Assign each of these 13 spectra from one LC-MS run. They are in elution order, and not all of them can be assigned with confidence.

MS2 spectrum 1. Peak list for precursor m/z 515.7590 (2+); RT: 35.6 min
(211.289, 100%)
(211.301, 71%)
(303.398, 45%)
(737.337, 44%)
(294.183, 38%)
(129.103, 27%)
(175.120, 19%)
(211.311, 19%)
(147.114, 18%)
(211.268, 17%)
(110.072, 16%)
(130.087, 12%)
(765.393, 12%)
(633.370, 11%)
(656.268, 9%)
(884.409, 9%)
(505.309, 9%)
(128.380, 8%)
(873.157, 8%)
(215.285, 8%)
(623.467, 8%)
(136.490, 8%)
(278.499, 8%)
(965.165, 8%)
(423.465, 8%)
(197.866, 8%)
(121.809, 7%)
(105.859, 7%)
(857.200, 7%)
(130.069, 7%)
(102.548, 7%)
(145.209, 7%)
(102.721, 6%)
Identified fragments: 147.114: y1 +K | 294.183: y2 +F | 765.393: y6 | 737.337: b7 | 884.409: b8 +F | 129.103: y1-H2O | 130.087: y1-NH3 | 110.072: H immonium
Best match: GAHAREDFK [fair]
Observed mass: 1029.503 Da

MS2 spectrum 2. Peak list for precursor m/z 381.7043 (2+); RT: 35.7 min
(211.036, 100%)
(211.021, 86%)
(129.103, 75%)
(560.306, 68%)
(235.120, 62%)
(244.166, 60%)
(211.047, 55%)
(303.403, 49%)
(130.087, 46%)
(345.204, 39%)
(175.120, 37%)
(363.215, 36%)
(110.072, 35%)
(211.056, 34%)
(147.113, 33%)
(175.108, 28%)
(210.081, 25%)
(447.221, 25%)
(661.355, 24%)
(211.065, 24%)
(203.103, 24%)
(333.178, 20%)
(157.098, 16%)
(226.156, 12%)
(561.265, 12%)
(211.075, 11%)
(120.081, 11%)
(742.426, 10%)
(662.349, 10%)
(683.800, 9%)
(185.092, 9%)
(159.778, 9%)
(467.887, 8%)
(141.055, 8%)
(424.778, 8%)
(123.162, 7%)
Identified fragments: 147.113: y1 +K | 333.178: y3 +GE | 447.221: y4 +N | 560.306: y5 +L | 661.355: y6 +T | 203.103: b2 +TT | 129.103: y1-H2O | 130.087: y1-NH3 | 185.092: b2-H2O | 175.108: a2
Best match: TTLNGEK [good]
Mods: none; Mass error: +2.8 ppm; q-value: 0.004; Observed mass: 761.394 Da

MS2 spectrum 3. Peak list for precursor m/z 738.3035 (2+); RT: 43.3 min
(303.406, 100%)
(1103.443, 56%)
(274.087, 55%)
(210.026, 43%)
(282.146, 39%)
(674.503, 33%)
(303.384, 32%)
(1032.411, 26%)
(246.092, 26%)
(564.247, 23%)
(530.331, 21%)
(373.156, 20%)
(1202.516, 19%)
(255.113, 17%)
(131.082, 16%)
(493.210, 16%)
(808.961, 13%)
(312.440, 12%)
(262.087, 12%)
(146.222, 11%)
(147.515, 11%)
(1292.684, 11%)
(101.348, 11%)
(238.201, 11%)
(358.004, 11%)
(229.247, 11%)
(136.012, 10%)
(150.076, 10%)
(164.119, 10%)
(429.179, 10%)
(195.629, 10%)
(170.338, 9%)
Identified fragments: nothing assigned
Best match: not identified
Observed mass: 1474.592 Da

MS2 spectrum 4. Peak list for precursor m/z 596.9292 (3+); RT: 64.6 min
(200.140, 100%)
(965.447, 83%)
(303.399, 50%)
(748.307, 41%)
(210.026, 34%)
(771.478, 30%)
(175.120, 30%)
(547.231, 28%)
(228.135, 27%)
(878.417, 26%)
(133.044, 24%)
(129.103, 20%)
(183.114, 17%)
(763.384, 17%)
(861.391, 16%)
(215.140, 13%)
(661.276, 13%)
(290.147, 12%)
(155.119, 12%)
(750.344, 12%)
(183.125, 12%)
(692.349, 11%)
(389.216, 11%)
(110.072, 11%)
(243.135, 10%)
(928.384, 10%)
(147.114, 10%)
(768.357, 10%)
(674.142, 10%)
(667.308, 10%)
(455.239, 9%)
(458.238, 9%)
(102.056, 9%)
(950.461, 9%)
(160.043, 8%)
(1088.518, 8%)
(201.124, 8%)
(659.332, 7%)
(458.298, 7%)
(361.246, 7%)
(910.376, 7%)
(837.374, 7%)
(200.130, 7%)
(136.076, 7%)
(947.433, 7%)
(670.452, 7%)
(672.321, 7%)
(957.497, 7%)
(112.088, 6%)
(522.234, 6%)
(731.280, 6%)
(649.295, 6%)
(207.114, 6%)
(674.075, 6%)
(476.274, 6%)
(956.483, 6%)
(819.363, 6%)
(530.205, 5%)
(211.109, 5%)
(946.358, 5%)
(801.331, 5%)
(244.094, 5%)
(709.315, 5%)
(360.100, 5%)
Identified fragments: nothing assigned
Best match: unidentified
Observed mass: 1787.766 Da
Seems to contain ions of: NLSDASEDTLK, 2+, precursor 596.79. Ions: 147.114: y1 | 228.135: b2 | 361.246: y3 | 476.274: y4 | 692.349: y6 | 763.384: y7 | 965.447: y9

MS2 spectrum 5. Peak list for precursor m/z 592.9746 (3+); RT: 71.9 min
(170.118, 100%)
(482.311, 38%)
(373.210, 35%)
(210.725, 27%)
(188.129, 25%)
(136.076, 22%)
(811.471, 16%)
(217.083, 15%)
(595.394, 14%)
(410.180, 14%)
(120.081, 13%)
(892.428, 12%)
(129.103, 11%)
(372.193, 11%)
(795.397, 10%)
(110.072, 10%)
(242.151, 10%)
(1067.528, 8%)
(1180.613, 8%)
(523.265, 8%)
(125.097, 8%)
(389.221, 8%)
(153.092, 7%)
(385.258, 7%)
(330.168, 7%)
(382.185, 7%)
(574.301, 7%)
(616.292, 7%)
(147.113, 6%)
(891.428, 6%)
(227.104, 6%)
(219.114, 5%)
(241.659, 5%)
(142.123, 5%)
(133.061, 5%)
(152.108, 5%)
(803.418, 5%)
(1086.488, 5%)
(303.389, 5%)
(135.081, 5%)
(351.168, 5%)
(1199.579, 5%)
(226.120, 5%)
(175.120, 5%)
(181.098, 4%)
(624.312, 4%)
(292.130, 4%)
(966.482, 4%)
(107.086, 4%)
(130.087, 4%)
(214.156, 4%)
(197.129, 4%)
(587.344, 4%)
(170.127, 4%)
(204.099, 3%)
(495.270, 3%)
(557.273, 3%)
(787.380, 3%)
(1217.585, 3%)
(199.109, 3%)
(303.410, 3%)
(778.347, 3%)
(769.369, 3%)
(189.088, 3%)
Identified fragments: nothing assigned
Best match: no reliable match
Observed mass: 1775.902 Da

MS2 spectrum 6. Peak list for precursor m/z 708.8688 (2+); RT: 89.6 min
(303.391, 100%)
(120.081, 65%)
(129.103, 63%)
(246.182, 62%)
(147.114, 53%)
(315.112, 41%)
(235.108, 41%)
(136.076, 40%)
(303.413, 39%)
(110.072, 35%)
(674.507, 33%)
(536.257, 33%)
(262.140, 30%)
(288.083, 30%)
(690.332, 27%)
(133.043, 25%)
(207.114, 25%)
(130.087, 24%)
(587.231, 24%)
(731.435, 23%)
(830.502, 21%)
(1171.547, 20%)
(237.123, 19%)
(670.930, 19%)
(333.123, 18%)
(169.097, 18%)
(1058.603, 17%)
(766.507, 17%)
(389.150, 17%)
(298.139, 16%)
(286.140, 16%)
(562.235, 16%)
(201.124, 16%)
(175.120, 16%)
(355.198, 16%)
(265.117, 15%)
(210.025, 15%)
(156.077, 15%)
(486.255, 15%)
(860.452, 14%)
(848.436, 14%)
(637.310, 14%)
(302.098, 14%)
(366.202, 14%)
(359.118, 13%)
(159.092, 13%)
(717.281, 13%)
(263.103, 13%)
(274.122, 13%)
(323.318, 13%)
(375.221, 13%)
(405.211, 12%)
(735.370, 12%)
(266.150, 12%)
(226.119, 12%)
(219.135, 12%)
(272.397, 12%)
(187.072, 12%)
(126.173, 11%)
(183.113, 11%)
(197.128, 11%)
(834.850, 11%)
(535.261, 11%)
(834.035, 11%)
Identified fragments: nothing assigned
Best match: no reliable match
Observed mass: 1415.723 Da

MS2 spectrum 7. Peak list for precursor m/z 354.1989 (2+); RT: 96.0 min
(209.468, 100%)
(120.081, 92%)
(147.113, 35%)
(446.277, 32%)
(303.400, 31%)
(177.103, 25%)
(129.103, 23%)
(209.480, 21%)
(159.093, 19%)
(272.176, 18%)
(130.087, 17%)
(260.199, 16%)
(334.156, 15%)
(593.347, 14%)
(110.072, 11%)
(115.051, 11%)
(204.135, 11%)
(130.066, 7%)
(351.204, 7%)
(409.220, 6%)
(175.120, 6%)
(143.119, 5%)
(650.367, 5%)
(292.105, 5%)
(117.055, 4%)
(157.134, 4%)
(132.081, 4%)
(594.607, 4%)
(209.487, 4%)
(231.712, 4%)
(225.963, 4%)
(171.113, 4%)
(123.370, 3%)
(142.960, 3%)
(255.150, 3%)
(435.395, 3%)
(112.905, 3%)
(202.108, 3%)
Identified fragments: 175.120: y1 +R | 446.277: y4 +TVA | 593.347: y5 +F | 650.367: y6 +G | 115.051: b2 +GG | 120.081: F immonium
Best match: GGFTVAR [fair]
Observed mass: 706.383 Da

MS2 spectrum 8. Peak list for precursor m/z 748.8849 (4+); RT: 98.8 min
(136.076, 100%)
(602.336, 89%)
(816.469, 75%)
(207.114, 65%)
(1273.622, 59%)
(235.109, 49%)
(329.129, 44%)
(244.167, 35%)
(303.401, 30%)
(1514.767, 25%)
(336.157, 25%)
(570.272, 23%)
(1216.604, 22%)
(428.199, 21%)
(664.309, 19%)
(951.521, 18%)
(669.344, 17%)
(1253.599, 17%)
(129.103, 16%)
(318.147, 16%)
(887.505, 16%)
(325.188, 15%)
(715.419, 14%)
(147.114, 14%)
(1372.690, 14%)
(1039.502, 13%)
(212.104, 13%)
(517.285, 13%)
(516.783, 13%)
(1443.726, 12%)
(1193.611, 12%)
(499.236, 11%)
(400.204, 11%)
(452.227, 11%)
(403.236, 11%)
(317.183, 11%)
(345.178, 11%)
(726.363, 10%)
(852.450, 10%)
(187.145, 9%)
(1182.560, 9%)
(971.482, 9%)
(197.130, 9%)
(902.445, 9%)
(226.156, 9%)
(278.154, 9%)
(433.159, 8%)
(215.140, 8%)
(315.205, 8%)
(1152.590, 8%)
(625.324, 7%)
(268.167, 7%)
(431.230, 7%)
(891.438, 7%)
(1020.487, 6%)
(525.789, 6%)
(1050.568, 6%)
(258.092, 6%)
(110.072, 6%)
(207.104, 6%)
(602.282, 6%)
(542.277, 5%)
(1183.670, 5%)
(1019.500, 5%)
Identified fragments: nothing assigned
Best match: no confident match
Observed mass: 2991.510 Da

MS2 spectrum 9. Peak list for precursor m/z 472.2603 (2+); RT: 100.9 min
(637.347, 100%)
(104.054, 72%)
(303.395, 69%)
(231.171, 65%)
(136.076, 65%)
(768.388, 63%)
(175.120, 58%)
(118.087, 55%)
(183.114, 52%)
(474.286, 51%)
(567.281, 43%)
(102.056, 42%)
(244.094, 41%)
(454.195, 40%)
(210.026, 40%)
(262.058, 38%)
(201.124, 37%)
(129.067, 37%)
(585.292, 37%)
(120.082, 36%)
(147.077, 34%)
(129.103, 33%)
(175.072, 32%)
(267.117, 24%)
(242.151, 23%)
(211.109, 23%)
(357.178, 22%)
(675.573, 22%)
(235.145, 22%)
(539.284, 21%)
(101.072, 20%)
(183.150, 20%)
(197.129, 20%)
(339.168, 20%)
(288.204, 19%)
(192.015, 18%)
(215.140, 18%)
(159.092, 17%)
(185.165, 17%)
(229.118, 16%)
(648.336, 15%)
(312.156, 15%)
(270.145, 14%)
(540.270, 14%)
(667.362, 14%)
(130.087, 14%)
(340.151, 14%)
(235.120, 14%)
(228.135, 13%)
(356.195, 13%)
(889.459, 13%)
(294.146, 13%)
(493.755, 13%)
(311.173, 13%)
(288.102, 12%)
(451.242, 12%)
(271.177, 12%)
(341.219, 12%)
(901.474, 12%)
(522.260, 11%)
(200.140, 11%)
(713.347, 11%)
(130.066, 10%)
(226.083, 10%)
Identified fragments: 118.087: y1 +V | 231.171: y2 +L | 229.118: b2 +EV | 585.292: b5 +ENI | 713.347: b6 +Q | 341.219: y3-H2O | 211.109: b2-H2O | 340.151: b3-H2O | 454.195: b4-H2O | 567.281: b5-H2O | 102.056: a1 | 201.124: a2 | 339.168: internal ENI-H2O | 356.195: internal NIQ | 357.178: internal ENI | 101.072: Q immonium
Best match: EVENIQLV [fair]
Observed mass: 942.506 Da

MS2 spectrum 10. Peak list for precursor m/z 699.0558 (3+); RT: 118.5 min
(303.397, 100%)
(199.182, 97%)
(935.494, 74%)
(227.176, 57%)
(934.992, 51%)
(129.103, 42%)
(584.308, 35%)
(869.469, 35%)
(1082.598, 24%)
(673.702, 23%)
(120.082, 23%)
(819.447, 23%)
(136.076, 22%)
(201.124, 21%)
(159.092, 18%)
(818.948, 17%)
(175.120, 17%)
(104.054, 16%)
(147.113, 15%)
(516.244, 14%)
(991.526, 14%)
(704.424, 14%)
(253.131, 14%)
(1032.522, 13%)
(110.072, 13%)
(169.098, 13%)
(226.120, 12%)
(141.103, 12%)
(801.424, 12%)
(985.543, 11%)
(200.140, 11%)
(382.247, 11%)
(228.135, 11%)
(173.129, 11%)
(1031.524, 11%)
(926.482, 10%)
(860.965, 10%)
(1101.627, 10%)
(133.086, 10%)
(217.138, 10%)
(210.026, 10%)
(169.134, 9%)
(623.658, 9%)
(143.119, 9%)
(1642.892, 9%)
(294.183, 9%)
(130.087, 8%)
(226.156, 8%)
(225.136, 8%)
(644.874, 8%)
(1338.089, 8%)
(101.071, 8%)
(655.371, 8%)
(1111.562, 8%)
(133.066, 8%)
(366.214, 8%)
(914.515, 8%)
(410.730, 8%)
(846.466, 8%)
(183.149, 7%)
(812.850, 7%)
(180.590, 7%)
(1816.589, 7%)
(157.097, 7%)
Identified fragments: 175.120: y1 +R | 704.424: y5 | 819.447: y6 +D | 644.874: y10++ | 818.948: y13++ +NSF | 869.469: y14++ +T | 934.992: y15++ +M | 991.526: y16++ +L | 227.176: b2 +LL | 860.965: y14-NH3++ | 926.482: y15-NH3++ | 1642.892: b14-H2O | 199.182: a2 | 104.054: M immonium | 120.082: F immonium | 136.076: Y immonium | 935.494: y15++ M+1
Best match: LLMTNSFLLKDDRLYPR [firm]
Mods: none; Mass error: +7.6 ppm; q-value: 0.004; Observed mass: 2094.146 Da

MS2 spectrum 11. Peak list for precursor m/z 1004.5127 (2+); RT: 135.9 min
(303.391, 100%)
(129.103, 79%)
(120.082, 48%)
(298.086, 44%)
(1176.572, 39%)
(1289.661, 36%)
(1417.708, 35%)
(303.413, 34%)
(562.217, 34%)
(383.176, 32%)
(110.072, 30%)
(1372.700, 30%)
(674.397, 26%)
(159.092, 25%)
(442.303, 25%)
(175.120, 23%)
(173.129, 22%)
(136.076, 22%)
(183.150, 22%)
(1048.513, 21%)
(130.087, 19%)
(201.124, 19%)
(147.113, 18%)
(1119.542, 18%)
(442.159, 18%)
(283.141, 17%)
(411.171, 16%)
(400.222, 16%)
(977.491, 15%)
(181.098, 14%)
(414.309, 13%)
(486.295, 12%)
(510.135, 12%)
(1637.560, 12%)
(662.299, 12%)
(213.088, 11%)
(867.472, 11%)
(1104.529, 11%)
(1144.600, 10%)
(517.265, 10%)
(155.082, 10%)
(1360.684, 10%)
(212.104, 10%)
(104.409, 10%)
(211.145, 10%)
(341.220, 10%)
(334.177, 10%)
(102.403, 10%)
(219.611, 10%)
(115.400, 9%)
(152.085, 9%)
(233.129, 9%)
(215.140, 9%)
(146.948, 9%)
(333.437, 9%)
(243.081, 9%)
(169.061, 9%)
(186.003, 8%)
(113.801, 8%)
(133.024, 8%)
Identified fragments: 175.120: y1 +R | 977.491: y8 | 1048.513: y9 +A | 1119.542: y10 +A | 1176.572: y11 +G | 1289.661: y12 +L | 1360.684: y13 +A | 1417.708: y14 +G | 334.177: b3 +YGI | 136.076: Y immonium | 159.092: W immonium
Best match: YGIAWGALGAAETC[Carbamidomethyl]VEIAR [good]
Mods: carbamidomethylation on C14; Mass error: +11.2 ppm; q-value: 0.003; Observed mass: 2007.011 Da

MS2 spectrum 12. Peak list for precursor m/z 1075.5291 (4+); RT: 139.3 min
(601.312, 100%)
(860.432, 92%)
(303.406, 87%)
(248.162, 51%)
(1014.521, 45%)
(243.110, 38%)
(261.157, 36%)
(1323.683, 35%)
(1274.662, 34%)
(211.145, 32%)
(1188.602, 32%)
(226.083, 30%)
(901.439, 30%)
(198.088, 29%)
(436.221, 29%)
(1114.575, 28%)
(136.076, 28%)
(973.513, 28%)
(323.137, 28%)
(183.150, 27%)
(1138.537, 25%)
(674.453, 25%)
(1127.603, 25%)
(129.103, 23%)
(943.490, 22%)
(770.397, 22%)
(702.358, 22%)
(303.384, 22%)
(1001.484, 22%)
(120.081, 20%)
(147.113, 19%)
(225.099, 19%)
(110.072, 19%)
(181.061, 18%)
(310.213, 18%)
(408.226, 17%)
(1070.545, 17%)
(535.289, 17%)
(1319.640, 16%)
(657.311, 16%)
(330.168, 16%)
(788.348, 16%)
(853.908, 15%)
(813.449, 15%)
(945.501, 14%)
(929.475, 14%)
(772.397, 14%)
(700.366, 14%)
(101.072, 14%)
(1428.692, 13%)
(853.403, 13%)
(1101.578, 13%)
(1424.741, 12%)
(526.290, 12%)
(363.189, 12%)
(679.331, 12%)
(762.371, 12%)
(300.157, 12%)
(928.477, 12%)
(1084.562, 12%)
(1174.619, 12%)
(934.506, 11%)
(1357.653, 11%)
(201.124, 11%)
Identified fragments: nothing assigned
Best match: no confident match
Observed mass: 4298.087 Da

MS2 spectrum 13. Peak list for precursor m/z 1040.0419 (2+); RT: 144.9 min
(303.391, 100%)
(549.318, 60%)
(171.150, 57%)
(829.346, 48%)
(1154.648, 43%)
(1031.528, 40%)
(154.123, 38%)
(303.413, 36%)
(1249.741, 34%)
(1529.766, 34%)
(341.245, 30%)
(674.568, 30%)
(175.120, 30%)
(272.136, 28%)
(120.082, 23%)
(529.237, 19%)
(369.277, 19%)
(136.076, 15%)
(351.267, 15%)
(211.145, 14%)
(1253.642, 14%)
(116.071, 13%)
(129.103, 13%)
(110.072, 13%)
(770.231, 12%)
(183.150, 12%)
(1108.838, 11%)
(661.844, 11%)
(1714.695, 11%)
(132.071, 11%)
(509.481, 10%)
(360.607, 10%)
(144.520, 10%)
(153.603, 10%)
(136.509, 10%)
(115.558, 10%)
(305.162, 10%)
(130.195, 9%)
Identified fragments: nothing assigned
Best match: unknown
Observed mass: 2078.069 Da

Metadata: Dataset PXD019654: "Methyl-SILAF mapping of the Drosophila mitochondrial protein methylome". The sample comes from Drosophila melanogaster. The study maps mitochondrial protein methylation in Drosophila larvae using stable isotope labelling of amino acids in flies (methyl-SILAF) on holidic food. These runs appear to test whether folate species contribute methyl groups to proteins: larvae were fed heavy-labelled serine and total lysates were compared with a background run. Proteolysis: trypsin. Fragmentation was done with HCD.